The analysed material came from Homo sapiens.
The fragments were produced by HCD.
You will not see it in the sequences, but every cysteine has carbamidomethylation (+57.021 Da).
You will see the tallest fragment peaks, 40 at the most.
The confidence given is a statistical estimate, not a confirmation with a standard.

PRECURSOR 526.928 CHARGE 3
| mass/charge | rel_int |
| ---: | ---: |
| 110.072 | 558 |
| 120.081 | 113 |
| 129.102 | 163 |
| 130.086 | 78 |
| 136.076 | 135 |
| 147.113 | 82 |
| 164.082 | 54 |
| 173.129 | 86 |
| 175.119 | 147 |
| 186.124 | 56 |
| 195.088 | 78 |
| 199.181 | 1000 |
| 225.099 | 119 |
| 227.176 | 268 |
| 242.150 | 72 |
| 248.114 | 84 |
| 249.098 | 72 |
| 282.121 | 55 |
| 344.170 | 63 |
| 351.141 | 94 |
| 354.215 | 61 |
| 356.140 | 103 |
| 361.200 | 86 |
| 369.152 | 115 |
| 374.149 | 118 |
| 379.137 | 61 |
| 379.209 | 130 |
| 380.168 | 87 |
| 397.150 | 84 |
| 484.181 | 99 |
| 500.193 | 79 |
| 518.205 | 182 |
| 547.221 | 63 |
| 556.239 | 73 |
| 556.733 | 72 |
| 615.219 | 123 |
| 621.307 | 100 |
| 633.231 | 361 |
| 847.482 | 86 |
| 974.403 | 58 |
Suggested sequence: LLLQHGANVN(deam)GSHSM (high, 99%)
Modifications: deamidation on N10; Explained intensity: 68%; Cleavages seen: 7 of 14; Protein match: Ankyrin repeat and SOCS box protein 3 (ASB3, Q9Y575); Protein positions: 130-144; Organism: Homo sapiens
Fragment ions:
374.15	y3
518.21	y5
633.23	y6
974.40	y10
556.24	y11^2
227.18	b2
847.48	b8
356.14	y3-18
500.19	y5-18
615.22	y6-18
199.18	a2
195.09	internal HG
225.10	internal SH
242.15	internal LQ
282.12	internal GSH
369.15	internal GSHS
379.21	internal LQH
380.17	internal HGAN
397.15	internal N(deam)GSH
110.07	Imm-H